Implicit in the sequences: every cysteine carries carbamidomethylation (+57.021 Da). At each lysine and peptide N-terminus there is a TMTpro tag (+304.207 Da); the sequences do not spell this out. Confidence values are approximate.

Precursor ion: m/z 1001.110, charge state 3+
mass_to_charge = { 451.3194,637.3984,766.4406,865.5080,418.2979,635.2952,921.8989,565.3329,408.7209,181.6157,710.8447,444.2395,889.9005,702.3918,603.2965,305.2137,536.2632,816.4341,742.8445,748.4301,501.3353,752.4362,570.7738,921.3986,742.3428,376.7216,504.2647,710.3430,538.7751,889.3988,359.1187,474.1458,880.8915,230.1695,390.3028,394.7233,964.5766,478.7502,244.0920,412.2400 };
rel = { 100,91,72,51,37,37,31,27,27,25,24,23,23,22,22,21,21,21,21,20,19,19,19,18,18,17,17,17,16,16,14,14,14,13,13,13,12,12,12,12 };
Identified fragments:
  451.3194 y1
  637.3984 y2
  766.4406 y3
  865.5080 y4
  418.2979 b1
  565.3329 b2
  408.7209 b4^2+
  710.8447 y9-NH3^2+
  444.2395 b5^2+
  702.3918 b3
  305.2137 whole tag
  536.2632 b7-H3PO4^2+
  816.4341 b4
  748.4301 y3-H2O
  501.3353 b2-CH4SO
  752.4362 b4-CH4SO
  359.1187 int. DQD
  474.1458 int. DQDD
  390.3028 a1
  964.5766 y5
  478.7502 b6-H3PO4^2+
  244.0920 int. DQ
Sequence: LM[Oxidation]HNAS[Phospho]DS[Phospho]EVDQDDVVEWK (prob. 99%)
Theoretical neutral mass: 3000.3110 Da
Share of listed intensity explained: 66%
Backbone bonds with an ion: 10 of 18
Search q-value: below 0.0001
Taxon: Homo sapiens
Measured neutral mass: 3000.308 Da

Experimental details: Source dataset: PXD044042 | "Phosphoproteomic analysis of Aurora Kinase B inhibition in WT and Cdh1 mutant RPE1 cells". Taxonomy: Homo sapiens. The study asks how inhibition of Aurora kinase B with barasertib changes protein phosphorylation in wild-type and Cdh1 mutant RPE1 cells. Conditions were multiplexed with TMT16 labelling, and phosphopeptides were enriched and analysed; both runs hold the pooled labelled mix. The sample: strain: RPE1; material: cells; tmt mix: wild type and Cdh1 mutant, barasertib and untreated. Proteolysis: trypsin. The instrument in this experiment was Orbitrap Eclipse; ions were fragmented by HCD.